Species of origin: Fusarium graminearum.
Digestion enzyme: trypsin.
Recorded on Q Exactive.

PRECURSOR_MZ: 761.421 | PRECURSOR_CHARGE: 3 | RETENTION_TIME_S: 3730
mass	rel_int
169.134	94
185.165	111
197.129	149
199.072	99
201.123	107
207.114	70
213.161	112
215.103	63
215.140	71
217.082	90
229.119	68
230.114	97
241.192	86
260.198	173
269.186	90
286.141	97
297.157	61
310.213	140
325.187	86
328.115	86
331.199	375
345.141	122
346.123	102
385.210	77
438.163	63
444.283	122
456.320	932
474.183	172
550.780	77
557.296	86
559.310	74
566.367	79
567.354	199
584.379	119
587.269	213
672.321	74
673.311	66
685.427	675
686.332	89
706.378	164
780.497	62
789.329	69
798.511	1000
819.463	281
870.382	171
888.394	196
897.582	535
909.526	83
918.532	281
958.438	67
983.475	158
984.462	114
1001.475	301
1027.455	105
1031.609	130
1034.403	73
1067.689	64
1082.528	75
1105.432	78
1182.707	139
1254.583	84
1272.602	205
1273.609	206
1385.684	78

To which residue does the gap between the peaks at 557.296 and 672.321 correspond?
The residue mass of aspartate (D) is 115.027, which matches the gap of 115.025.

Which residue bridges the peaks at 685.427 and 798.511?
The distance between the peaks is 113.084, which fits the residue mass of leucine or isoleucine (L/I), 113.084.

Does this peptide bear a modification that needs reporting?
No, none.

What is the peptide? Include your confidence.
VGGTIEDSELVDGLVLTQPVLK
Estimated confidence: 0.99
Close rivals: none in contention

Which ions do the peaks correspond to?
169.134 -> internal-PV-CO, 185.165 -> internal-LV-CO, 197.129 -> internal-PV, 199.072 -> internal-SE-H2O, 213.161 -> internal-LV, 215.103 -> internal-VD, 215.140 -> internal-TI, 217.082 -> internal-SE, 230.114 -> internal-TQ, 260.198 -> y2+, 286.141 -> internal-DGL, 297.157 -> b4-H2O+, 310.213 -> internal-PVL, 325.187 -> internal-QPV, 385.210 -> internal-LVDG, 456.320 -> y4+, 557.296 -> b6+, 567.354 -> y5-NH3+, 584.379 -> y5+, 672.321 -> b7+, 685.427 -> y6+, 780.497 -> y7-H2O+, 798.511 -> y7+, 870.382 -> b9-H2O+, 888.394 -> b9+, 897.582 -> y8+, 983.475 -> b10-H2O+, 1001.475 -> b10+, 1067.689 -> y10+, 1082.528 -> b11-H2O+, 1182.707 -> y11+, 1254.583 -> b13-H2O+, 1272.602 -> b13+, 1273.609 -> b13+ isotope, 1385.684 -> b14+

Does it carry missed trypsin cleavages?
No.

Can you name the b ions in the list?
b6, b7, b9, b10, b13 and b14.

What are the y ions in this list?
y2, y4, y5, y6, y7, y8, y10 and y11.

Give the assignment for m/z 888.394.
For m/z 888.394, the assignment is b9+: the first 9 residues (VGGTIEDSE), charge 1+.